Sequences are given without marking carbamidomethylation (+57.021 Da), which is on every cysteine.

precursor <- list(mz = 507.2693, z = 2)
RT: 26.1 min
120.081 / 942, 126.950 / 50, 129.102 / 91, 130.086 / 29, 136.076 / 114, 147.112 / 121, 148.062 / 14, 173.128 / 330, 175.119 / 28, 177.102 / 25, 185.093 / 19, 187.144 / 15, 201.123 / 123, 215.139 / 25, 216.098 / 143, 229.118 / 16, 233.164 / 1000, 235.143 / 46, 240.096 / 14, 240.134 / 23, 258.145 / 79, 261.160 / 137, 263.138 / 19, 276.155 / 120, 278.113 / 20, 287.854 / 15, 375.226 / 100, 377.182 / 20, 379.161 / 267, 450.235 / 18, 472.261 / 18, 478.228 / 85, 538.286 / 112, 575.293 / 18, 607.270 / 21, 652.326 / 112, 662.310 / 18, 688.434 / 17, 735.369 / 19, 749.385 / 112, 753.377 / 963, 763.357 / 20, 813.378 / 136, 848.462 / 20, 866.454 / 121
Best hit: FITNYVEK (firm, 99%)
Mods: none
Formula: C48H72N10O14
Monoisotopic mass: 1012.5229 Da
Mass error: +1.1 ppm
Explained intensity: 84%
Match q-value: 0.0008
Protein: Protein DD3-3 (DD3-3, A0A2B4SL13)
Location: 322-329
Observed mass: 1012.524 Da
Stretches of unproven order: none
Identified fragments: 120.081 -> imm(F) | 129.102 -> y1-H2O | 130.086 -> y1-NH3 | 136.076 -> imm(Y) | 147.112 -> y1 | 187.144 -> internal IT-CO | 201.123 -> internal VE-CO | 215.139 -> internal IT | 216.098 -> internal TN | 229.118 -> internal VE | 233.164 -> a2 | 235.143 -> internal YV-CO | 258.145 -> y2-H2O | 261.160 -> b2 | 263.138 -> internal YV | 276.155 -> y2 | 278.113 -> internal NY | 375.226 -> y3 | 377.182 -> internal NYV | 379.161 -> internal TNY | 478.228 -> internal TNYV | 538.286 -> y4 | 652.326 -> y5 | 735.369 -> y6-H2O | 753.377 -> y6 | 848.462 -> y7-H2O | 866.454 -> y7

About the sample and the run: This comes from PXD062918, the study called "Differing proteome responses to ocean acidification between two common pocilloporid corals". Source species: Stylophora pistillata. Conditions of this sample: material: whole body tissue; treatment: seawater pCO2 ~940 ppm; time: 62 days; medium: seawater at 28 C; method: Q Exactive HF, label-free. Proteins were digested with trypsin. Fragmentation was carried out by HCD.